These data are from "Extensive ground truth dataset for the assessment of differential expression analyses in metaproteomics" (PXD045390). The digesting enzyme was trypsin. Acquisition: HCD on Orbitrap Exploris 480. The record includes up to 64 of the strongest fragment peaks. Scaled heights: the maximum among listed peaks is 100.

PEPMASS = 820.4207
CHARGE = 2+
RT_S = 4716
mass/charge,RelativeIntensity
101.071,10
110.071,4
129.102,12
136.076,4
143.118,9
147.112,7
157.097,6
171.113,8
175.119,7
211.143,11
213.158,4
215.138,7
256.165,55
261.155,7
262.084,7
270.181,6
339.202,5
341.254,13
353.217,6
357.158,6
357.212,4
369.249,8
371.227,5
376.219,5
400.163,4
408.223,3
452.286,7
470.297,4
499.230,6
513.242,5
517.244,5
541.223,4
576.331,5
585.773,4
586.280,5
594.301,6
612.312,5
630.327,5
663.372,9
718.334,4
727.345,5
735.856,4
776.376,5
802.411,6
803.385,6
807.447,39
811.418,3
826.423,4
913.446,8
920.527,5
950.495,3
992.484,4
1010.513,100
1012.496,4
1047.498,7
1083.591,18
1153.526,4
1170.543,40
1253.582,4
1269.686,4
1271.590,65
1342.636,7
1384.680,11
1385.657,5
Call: VGVITC(cam)PSYSSLTQK (0.99)
Chemical formula: C71H118N18O24S
Error: -1.1 ppm
Intensity explained: 65%
Bonds covered: 10 of 14
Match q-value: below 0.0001
Order taken from the database: V1-G2, P7-S8, S11-L12, T13-Q14
Peak identities:
* 1010.513 = y9+
* 1271.590 = y11+
* 256.165 = b3+
* 1170.543 = y10+
* 341.254 = a4+
* 129.102 = a2+
* 1384.680 = y12+
* 101.071 = immonium Q
* 663.372 = y6+
* 369.249 = b4+
* 147.112 = y1+
* 262.084 = internal TC(cam)
* 215.138 = internal IT
* 452.286 = b5-H2O+
* 157.097 = b2+
* 270.181 = internal GVI
* 612.312 = b6-H2O+
* 371.227 = internal GVIT
* 576.331 = y5+
* 376.219 = y3+
* 630.327 = b6+
* 586.280 = y10++ 13C
* 585.773 = y10++
* 1253.582 = y11-H2O+
* 213.158 = internal VI
* 470.297 = b5+
* 826.423 = y7+
* 136.076 = immonium Y
* 1153.526 = y10-NH3+
* 811.418 = p-H2O++
Probably mixed in: ENESVYIPLGEVHR [z=2] - y1+ 175.119, y7+ 807.447, y8+ 920.527, y9+ 1083.591, y11+ 1269.686